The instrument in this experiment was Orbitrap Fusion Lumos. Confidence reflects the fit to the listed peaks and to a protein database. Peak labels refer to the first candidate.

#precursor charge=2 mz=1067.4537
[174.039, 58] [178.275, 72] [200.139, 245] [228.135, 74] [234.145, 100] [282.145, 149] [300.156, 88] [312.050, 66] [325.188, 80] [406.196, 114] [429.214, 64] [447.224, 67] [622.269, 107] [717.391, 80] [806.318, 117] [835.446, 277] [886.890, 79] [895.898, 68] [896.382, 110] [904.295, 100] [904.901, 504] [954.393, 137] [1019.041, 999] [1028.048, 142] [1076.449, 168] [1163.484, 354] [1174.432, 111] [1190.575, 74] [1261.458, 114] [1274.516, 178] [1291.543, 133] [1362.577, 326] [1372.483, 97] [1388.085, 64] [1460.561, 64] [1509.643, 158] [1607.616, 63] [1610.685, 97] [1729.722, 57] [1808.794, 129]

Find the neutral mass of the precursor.
It comes to 2132.893 Da, via (m/z − 1.00728) × 2.

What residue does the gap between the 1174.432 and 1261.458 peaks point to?
The gap equals 87.026 and corresponds to serine (S), which has a residue mass of 87.032.

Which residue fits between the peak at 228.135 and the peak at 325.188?
Difference 97.053, in line with proline (P) (residue mass 97.053).

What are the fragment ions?
200.139 [a_2]; 228.135 [b_2]; 234.145 [y_2]; 282.145 [internal-PTT-H2O]; 300.156 [internal-PTT]; 325.188 [b_3]; 406.196 [y_4]; 447.224 [internal-PTTF]; 622.269 [y_6]; 806.318 [y_8-H3PO4]; 904.295 [y_8]; 904.901 [y_18-H3PO4++]; 1076.449 [y_11-H3PO4]; 1163.484 [y_12-H3PO4]; 1174.432 [y_11]; 1261.458 [y_12]; 1291.543 [y_13-H3PO4]; 1362.577 [y_14-H3PO4]; 1372.483 [y_13-NH3]; 1460.561 [y_14]; 1509.643 [y_15-H3PO4]; 1607.616 [y_15]; 1610.685 [y_16-H3PO4]; 1808.794 [y_18-H3PO4]

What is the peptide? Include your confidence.
NLPTTFAQSGNVS[+79.9663]DSEGDSK - good, 90%; or NLPTTFAQSGNVSDS[+79.9663]EGDSK - speculative, 10%

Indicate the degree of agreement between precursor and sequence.
theoretical_mz=1067.4522; error=+1.4 ppm.